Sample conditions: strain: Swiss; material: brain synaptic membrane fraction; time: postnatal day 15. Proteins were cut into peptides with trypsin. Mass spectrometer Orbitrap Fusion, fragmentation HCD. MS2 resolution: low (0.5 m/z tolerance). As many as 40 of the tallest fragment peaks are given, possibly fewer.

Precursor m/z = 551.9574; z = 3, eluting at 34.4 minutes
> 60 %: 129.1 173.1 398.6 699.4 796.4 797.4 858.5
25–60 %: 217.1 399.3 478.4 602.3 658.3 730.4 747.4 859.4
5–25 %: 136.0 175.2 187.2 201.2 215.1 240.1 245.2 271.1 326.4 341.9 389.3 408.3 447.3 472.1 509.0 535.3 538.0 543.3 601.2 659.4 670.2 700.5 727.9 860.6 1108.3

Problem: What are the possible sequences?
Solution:
1) SLDREEKPFYTLR (99%)

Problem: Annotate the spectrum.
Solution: 175.2 [y1], 389.3 [y3], 699.4 [y5], 796.4 [y6], 398.6 [y6++], 670.2 [y10++], 447.3 [y10+++], 201.2 [b2], 601.2 [b5], 730.4 [b6], 858.5 [b7], 478.4 [b8++], 271.1 [y2-NH3], 535.3 [y4-NH3], 173.1 [a2], 136.0 [imm Y], 700.5 [y5 13C], 797.4 [y6 13C], 859.4 [b7 13C]

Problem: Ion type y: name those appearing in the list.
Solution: y1, y3, y5, y6 and y10.

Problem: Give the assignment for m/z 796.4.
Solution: The peak at m/z 796.4 comes from y6, that is, the last 6 residues (PFYTLR), charge 1+.